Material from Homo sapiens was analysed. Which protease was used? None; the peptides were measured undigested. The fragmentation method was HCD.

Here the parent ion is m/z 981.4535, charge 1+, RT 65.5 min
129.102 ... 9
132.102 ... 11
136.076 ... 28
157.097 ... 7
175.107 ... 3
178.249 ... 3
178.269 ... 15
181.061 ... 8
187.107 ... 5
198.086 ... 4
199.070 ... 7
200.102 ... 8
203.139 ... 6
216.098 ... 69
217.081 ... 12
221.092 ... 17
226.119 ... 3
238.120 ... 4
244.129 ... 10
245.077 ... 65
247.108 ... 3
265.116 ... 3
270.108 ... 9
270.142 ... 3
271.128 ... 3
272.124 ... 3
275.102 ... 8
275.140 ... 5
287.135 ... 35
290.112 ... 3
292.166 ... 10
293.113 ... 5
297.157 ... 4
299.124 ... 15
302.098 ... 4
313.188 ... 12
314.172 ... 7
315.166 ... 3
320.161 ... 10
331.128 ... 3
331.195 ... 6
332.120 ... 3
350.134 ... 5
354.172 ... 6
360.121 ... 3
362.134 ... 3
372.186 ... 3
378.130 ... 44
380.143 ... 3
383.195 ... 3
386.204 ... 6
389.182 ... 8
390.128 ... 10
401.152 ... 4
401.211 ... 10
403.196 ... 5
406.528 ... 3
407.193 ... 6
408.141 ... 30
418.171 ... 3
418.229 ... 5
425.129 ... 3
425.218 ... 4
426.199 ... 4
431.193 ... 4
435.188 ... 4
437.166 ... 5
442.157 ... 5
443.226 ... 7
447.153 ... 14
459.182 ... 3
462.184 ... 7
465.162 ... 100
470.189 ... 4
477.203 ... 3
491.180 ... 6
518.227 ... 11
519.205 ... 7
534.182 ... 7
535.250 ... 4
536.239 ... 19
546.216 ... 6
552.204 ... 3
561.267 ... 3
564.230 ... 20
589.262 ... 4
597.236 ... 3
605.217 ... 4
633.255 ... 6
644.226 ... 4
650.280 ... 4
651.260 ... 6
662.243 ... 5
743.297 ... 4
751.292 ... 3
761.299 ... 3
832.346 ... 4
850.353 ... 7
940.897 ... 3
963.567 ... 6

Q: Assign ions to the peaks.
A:
ion	m/z
y1	132.102
y2	203.139
y3	331.195
y4	418.229
b2	245.077
b3	408.141
b4	465.162
b5	564.230
b6	651.260
b8	850.353
y3-H2O	313.188
b4-H2O	447.153
b5-H2O	546.216
b6-H2O	633.255
b8-H2O	832.346
a2	217.081
a3	380.143
a4	437.166
a5	536.239
int(GVS-H2O)	226.119
int(GVS)	244.129
int(SQA)	287.135
int(VSQ-H2O)	297.157
int(VSQ)	315.166
int(YGV)	320.161
int(EYG)	350.134
int(GVSQ)	372.186
int(VSQA)	386.204
int(YGVS)	407.193
imm. Y	136.076

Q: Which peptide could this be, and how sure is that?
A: {"DEYGVSQAL": "near certain"}

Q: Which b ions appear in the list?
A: b2, b3, b4, b5, b6 and b8.

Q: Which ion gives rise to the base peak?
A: m/z 465.162 is due to b4, that is, the first 4 residues (DEYG), charge 1+.